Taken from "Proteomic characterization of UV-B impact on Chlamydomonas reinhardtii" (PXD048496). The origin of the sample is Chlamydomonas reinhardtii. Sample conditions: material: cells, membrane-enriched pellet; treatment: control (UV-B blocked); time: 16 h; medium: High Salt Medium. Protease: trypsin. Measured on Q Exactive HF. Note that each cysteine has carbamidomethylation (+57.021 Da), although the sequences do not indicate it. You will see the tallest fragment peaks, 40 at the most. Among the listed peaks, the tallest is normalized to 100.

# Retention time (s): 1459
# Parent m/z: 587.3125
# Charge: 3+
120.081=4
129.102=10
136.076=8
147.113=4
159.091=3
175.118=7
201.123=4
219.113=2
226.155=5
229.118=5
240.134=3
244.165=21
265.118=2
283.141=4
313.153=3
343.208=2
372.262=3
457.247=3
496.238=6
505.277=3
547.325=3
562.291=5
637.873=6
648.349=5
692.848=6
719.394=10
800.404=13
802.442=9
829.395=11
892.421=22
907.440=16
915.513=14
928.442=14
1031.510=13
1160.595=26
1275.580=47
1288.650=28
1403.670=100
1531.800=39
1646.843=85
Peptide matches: {"IDEEGRVIEFAEKPK": 0.90}
Theoretical neutral mass: 1758.9152 Da
Backbone bonds with an ion: 6 of 14
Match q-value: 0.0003
Source protein: Glucose-1-phosphate adenylyltransferase (STA6, Q9LLL6)
Location: 250-264
Protein's organism: Chlamydomonas reinhardtii
Peak identities:
- y1+, 147.113
- y2+, 244.165
- y3+, 372.262
- y6+, 719.394
- y13+, 1531.800
- y14+, 1646.843
- b2+, 229.118
- y1-H2O+, 129.102
- y2-H2O+, 226.155
- a2+, 201.123
- F immonium, 120.081